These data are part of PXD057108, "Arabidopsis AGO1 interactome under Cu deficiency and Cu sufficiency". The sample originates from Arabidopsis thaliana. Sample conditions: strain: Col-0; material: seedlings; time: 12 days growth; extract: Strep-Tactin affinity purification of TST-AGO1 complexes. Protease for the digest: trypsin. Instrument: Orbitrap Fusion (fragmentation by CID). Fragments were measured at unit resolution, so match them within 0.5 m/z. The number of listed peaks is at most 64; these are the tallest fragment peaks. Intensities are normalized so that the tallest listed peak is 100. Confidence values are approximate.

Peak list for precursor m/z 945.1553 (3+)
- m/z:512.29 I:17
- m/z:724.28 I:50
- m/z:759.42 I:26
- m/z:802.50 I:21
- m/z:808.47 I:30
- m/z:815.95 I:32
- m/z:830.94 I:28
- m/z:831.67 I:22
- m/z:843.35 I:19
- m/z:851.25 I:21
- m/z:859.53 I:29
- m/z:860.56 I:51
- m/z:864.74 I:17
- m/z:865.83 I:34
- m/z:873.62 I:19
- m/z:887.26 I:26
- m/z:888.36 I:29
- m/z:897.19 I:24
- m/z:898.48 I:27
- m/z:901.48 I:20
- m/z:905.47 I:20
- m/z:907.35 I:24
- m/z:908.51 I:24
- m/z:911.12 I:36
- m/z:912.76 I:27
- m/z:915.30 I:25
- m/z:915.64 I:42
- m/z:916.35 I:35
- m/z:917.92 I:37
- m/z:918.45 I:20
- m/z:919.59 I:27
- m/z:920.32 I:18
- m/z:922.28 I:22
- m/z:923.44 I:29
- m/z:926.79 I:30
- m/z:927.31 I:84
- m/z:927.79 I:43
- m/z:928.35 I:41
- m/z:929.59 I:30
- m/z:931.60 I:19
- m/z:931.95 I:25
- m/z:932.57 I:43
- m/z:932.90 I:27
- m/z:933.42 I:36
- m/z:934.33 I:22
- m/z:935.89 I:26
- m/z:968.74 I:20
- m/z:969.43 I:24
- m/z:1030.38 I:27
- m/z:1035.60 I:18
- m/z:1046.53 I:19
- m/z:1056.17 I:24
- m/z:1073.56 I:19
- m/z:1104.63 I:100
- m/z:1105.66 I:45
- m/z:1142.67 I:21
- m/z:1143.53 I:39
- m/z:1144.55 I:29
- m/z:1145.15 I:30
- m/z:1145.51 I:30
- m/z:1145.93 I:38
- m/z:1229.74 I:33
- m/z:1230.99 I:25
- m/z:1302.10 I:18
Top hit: TTGLTDAVQTGTGQLN(+0.98)GIPVALGVMDFR
Confidence: outside chance, 30%
Fragment annotation:
724.28 → y6
1104.63 → y10
815.95 → y15^2
923.44 → y18^2
1230.99 → y24^2
759.42 → b8
887.26 → b9
865.83 → b18^2
1105.66 → y10 M+1